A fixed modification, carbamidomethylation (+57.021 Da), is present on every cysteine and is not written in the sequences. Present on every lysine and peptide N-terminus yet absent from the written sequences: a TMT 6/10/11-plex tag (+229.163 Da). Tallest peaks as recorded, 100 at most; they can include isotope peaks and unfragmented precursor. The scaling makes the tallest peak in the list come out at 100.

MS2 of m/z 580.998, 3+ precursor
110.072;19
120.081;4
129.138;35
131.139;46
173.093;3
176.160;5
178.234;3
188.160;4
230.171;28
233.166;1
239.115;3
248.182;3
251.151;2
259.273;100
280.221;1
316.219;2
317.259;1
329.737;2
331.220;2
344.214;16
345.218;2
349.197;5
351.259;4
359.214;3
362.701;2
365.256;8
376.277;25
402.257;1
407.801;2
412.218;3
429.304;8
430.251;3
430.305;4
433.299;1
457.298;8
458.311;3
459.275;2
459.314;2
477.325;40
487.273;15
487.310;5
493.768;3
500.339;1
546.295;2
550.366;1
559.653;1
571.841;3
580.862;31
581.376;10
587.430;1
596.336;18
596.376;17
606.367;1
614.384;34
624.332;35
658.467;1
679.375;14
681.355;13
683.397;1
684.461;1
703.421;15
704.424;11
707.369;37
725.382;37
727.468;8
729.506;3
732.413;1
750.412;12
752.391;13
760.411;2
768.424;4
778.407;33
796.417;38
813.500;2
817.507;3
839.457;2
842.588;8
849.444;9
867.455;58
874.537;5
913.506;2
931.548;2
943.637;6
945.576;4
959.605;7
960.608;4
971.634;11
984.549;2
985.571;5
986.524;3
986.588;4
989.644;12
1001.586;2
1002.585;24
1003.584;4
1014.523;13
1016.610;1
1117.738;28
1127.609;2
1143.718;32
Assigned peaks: 376.277: y1; 477.325: y2; 614.384: y3; 727.468: y4; 874.537: y5; 945.576: y6; 1016.610: y7; 359.214: b1; 430.251: b2; 487.273: b3; 624.332: b4; 725.382: b5; 796.417: b6; 867.455: b7; 1014.523: b8; 1127.609: b9; 459.314: y2-18; 596.376: y3-18; 707.369: b5-18; 778.407: b6-18; 849.444: b7-18; 331.220: a1; 402.257: a2; 459.275: a3; 596.336: a4; 768.424: a6; 839.457: a7; 986.524: a8; 173.093: internal TA; 239.115: internal HT; 251.151: internal IH; 110.072: Imm-H; 120.081: Imm-F; 230.171: whole tag; 129.138: reporter; 131.139: reporter
Peptide: EAGHTAAFIHTK
Reliability: 99%
PTMs: only the fixed ones
Formula: C73[13C]8H127N19[15N]2O21
Calculated mass: 1739.9724 Da
Bond coverage: 11 of 11
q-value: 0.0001
From protein: Putative dipeptidase YkvY (ykvY, O31689)
Protein positions: 13-24
Organism: Bacillus subtilis
Residues whose order the peaks leave open: none

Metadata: This sample is of Bacillus subtilis PY79 origin. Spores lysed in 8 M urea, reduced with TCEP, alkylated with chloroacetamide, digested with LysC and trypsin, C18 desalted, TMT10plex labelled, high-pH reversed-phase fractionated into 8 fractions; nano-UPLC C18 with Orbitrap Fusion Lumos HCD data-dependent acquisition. Recorded for this sample: strain: PY79; material: mature spores; extract: high pH reversed-phase peptide fraction; fraction: 4. Enzyme: trypsin.